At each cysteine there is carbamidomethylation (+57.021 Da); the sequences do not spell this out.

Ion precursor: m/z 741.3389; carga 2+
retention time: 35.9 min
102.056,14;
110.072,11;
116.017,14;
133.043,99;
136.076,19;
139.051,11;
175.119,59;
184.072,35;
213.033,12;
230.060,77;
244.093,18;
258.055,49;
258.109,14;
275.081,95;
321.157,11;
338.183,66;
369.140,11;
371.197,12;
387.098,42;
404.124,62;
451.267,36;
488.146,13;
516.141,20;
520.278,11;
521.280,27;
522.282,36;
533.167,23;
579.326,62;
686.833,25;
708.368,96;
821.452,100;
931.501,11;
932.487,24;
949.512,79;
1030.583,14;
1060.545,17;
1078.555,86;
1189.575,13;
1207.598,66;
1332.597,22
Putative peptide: CNEEQLEQIYR [0.99]
Elemental formula: C61H96N18O23S
Calculated mass: 1480.6616 Da
Backbone bonds with an ion: 9 of 10
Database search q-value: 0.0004
Precursor neutral mass: 1480.663 Da
Matched peaks:
175.119: y1
338.183: y2
451.267: y3
579.326: y4
708.368: y5
821.452: y6
949.512: y7
1078.555: y8
1207.598: y9
275.081: b2
404.124: b3
533.167: b4
321.157: y2-NH3
931.501: y7-H2O
932.487: y7-NH3
1060.545: y8-H2O
1189.575: y9-H2O
258.055: b2-NH3
387.098: b3-NH3
516.141: b4-NH3
133.043: a1
244.093: NE internal
258.109: EQ internal
102.056: Imm-E
136.076: Imm-Y

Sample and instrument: The sample was digested using trypsin. Fragmented by HCD.